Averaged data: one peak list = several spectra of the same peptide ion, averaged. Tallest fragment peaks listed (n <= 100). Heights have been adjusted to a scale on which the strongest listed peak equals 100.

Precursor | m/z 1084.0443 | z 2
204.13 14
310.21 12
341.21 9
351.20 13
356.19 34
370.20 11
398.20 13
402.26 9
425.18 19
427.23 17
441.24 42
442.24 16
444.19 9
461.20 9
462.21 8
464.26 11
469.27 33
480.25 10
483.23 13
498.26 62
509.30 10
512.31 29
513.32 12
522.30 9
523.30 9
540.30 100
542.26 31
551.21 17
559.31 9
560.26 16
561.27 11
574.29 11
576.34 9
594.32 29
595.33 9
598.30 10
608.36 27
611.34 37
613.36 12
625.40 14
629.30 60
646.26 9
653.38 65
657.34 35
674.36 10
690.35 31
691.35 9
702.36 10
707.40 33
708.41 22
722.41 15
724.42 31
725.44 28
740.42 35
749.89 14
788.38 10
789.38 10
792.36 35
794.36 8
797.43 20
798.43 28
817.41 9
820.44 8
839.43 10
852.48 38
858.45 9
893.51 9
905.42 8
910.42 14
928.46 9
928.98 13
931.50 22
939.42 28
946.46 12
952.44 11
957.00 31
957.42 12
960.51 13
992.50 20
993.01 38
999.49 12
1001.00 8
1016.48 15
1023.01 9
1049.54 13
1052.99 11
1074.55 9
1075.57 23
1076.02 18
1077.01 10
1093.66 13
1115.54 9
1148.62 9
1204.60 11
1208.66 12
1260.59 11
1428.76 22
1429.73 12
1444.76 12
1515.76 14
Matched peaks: 629.30 = y5; 792.36 = y6; 939.42 = y7; 690.35 = y11++; 461.20 = b4; 560.26 = b5; 788.38 = b7; 1016.48 = b9; 1115.54 = b10; 542.26 = b5-H2O; 561.27 = b5 isotope
Hits:
#1 EMVTVLDLDVLFYPC[+57.0215]PQK - 90%
Modified residues: carbamidomethylation on C15
Chemical formula: C99H155N21O29S2
Monoisotopic mass: 2166.0741 Da
Intensity explained: 14%
Residues the ladder does not order: E1-T4, L6-D7, L8-D9, P14-K18

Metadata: Source species: Zea mays. Fragmentation by CID.